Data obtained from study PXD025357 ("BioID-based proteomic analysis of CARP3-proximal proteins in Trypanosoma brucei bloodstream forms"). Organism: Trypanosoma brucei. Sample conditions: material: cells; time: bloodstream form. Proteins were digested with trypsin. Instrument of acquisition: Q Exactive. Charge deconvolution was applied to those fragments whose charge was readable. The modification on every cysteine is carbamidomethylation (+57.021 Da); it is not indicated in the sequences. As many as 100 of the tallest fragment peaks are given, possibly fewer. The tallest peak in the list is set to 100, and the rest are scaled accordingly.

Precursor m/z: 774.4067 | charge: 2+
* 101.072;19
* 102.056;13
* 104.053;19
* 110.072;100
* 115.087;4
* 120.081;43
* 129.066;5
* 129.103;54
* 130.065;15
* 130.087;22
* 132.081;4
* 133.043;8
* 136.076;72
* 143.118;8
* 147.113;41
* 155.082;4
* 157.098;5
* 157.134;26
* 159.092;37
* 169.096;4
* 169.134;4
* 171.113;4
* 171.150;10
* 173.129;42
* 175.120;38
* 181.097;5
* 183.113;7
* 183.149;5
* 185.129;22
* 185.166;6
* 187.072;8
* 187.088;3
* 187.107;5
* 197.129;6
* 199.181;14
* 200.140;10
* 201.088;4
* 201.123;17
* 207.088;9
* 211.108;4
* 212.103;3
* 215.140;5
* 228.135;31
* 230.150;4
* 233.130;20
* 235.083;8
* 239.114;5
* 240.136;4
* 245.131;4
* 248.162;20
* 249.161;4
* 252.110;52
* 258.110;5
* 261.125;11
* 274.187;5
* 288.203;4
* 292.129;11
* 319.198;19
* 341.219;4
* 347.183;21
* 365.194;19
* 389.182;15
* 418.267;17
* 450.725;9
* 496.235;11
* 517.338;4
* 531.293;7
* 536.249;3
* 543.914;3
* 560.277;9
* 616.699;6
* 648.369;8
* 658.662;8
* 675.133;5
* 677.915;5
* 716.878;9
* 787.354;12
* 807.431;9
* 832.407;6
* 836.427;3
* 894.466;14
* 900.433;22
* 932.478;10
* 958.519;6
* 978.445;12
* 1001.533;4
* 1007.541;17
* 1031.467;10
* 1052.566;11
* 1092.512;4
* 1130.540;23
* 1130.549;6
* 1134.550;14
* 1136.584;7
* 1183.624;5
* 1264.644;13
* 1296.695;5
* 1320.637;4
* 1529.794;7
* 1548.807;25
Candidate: HNLMYQIMVVATK
Match probability: 0.99
Lower-ranked matches: none close
PTMs: none
Identified fragments:
110.072  imm. H
136.076  imm. Y
129.103  y1-H2O
252.110  b2
147.113  y1
900.433  b7
130.087  y1-NH3
347.183  b3-H2O
248.162  y2
101.072  imm. Q
319.198  y3
104.053  imm. M
365.194  b3
418.267  y4
787.354  b6
496.235  b4
450.725  b7^2+
235.083  b2-NH3
648.369  y6
1130.549  b9
1183.624  y10
517.338  y5
230.150  y2-H2O